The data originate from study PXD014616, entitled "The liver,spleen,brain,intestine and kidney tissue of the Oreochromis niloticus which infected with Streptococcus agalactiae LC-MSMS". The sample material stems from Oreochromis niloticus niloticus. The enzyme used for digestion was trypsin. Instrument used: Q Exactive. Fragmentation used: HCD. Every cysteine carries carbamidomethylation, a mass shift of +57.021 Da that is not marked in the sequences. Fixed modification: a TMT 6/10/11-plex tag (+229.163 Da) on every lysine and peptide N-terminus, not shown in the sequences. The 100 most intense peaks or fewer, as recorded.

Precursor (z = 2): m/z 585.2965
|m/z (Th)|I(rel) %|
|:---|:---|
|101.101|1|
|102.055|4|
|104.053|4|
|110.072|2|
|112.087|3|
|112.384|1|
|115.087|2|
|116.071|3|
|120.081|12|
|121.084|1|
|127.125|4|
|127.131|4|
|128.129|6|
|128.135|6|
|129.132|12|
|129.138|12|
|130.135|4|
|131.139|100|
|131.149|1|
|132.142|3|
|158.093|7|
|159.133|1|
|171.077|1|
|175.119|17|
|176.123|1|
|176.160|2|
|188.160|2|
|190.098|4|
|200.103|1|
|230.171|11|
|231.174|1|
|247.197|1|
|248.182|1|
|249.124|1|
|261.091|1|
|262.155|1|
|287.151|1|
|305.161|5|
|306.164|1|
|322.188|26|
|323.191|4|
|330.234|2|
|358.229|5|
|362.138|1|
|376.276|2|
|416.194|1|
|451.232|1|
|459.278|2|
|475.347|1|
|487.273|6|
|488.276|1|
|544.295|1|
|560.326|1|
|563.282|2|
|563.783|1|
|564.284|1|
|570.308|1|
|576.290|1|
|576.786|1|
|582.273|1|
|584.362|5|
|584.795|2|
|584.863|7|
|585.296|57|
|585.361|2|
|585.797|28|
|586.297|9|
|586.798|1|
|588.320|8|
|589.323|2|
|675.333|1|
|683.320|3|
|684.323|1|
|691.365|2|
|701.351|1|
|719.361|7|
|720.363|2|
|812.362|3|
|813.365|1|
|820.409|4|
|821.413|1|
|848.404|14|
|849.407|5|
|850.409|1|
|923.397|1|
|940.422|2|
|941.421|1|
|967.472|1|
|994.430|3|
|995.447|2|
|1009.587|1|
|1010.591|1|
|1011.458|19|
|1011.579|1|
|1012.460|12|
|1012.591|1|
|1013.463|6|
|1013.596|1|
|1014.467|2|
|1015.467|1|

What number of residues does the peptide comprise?
7 residues.

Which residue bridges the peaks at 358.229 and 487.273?
Measured gap 129.044 versus residue mass 129.043: a match to glutamate (E).

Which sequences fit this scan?
QETMEFR
Est. probability: 0.99

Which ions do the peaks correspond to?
{"175.12": "y(1)", "322.19": "y(2)", "451.23": "y(3)", "582.27": "y(4)", "683.32": "y(5)", "812.36": "y(6)", "358.23": "b(1)", "487.27": "b(2)", "588.32": "b(3)", "719.36": "b(4)", "848.40": "b(5)", "158.09": "y(1)-NH3", "305.16": "y(2)-NH3", "570.31": "b(3)-H2O", "701.35": "b(4)-H2O", "330.23": "a(1)", "459.28": "a(2)", "560.33": "a(3)", "691.37": "a(4)", "820.41": "a(5)", "576.29": "precursor-H2O++", "585.30": "precursor++", "261.09": "internal ME", "362.14": "internal ETM", "102.06": "E immonium", "104.05": "M immonium", "112.09": "R-NH3 immonium", "120.08": "F immonium", "230.17": "intact tag", "127.13": "tag reporter", "127.13": "tag reporter", "128.13": "tag reporter", "128.14": "tag reporter", "129.13": "tag reporter", "129.14": "tag reporter", "130.14": "tag reporter", "131.14": "tag reporter", "131.15": "tag reporter", "121.08": "F immonium isotope", "132.14": "tag reporter isotope", "176.12": "y(1) isotope", "231.17": "intact tag isotope", "306.16": "y(2)-NH3 isotope", "323.19": "y(2) isotope", "488.28": "b(2) isotope", "585.80": "precursor++ isotope", "586.30": "precursor++ 2nd isotope", "586.80": "precursor++ 3rd isotope", "589.32": "b(3) isotope", "684.32": "y(5) isotope", "720.36": "b(4) isotope", "813.37": "y(6) isotope", "821.41": "a(5) isotope", "849.41": "b(5) isotope", "850.41": "b(5) 2nd isotope"}

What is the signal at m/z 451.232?
m/z 451.232 is assigned as y(3), that is, the last 3 residues (EFR), charge 1+.